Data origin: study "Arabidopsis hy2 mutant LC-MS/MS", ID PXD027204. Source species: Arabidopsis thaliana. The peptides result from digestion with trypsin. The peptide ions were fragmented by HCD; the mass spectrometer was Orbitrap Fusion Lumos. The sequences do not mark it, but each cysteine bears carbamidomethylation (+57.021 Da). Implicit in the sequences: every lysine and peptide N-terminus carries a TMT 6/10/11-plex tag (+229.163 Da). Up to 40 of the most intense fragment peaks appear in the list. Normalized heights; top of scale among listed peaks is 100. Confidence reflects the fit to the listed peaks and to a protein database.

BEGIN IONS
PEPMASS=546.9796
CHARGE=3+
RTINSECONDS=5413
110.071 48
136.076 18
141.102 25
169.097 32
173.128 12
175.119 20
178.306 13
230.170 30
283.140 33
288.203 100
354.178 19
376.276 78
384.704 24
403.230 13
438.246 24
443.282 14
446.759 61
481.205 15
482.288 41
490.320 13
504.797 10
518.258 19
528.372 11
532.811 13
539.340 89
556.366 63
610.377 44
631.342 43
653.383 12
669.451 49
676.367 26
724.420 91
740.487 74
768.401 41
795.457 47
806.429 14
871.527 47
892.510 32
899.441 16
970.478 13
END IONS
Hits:
- VGGLLAMHIDDLR - 0.99
Modifications: only the fixed ones; Error: +2.7 ppm; Explained intensity: 49%; Neutral mass: 1637.917 Da; Residues whose order the peaks leave open: V1-G3
Matched peaks:
110.071 → immonium H
175.119 → y(1)
230.170 → cleaved tag
288.203 → y(2)
384.704 → y(6)^2+
403.230 → y(3)
443.282 → b(3)
481.205 → internal-HIDD
504.797 → b(8)^2+
518.258 → y(4)
528.372 → a(4)
556.366 → b(4)
631.342 → y(5)
669.451 → b(5)
676.367 → b(11)^2+
740.487 → b(6)
768.401 → y(6)
871.527 → b(7)
899.441 → y(7)
970.478 → y(8)